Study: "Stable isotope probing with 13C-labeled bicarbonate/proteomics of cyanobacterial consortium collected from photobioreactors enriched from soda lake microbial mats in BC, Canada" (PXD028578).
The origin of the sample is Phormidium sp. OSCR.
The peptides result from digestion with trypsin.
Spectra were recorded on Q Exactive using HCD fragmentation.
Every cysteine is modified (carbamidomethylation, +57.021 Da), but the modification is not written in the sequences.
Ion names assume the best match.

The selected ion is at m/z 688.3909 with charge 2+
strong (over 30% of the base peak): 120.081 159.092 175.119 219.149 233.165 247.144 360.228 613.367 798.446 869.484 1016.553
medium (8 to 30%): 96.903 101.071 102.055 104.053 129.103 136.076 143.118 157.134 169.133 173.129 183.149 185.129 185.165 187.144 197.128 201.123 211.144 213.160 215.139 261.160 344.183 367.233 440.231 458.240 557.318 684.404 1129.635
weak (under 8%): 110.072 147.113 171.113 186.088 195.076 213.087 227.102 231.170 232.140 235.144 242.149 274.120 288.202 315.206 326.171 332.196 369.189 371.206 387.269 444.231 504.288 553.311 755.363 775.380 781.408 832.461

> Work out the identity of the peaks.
{"immonium E": 102.055, "immonium F": 120.081, "y1": 175.119, "internal-VL-CO": 185.165, "internal-AN": 186.088, "internal-VL": 213.160, "a2": 219.149, "internal-PE": 227.102, "internal-LF-CO": 233.165, "b2": 247.144, "internal-LF": 261.160, "y2": 288.202, "internal-PEV": 326.171, "internal-LFA": 332.196, "b3": 360.228, "y3": 387.269, "y5": 613.367, "y6": 684.404, "y7": 798.446, "y8": 869.484, "y9": 1016.553, "y10": 1129.635}

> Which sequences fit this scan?
- FVLFANAPEVLR, 99%

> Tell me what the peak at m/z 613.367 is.
m/z 613.367 corresponds to y5, i.e. the last 5 residues (PEVLR), charge 1+.